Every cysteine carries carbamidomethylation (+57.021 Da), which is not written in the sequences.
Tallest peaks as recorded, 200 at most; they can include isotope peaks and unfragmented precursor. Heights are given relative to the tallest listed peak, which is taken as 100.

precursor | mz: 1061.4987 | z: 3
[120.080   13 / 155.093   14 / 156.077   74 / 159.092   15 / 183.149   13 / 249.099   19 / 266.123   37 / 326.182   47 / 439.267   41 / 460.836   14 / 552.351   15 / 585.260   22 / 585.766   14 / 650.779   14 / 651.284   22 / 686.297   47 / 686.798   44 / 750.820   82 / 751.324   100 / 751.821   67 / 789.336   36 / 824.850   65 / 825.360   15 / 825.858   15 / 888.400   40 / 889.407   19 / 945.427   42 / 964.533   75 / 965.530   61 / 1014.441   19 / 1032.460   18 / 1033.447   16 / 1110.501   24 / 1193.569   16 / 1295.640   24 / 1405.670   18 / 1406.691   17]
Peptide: HQCSYLVGSHMAEFLQTGGDPEWLLGLH, 99%
Modifications: only the fixed ones
Explained intensity: 81%
Bond coverage: 14 of 27
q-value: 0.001
Species: Homo sapiens
Precursor neutral mass: 3181.474 Da
Specificity: one end was not made by the enzyme
Order not fixed by the main ion series: H1-Q2, C3-L6, F14-D20, P21-W23, G26-L27
Labelled peaks:
120.080	imm. F
156.077	y1
159.092	imm. W
249.099	b2-NH3
266.123	b2
326.182	y3
439.267	y4
552.351	y5
585.260	b10^2
585.766	b10^2 M+1
650.779	b11^2
651.284	b11^2 M+1
686.297	b12^2
686.798	b12^2 M+1
750.820	b13^2
751.324	b13^2 M+1
751.821	b13^2 M+2
789.336	b6
888.400	b7
889.407	b7 M+1
945.427	b8
964.533	y8
965.530	y8 M+1
1014.441	b9-H2O
1032.460	b9
1405.670	y13-NH3

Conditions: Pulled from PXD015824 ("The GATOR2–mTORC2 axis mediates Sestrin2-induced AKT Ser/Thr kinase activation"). Organism of origin: Homo sapiens. Recorded for this sample: strain: HepG2; material: cell lysate; extract: anti-Flag pull-down; time: 24 h after adenovirus. Digest: trypsin. Tandem mass spectra were obtained on Orbitrap Fusion by means of HCD fragmentation.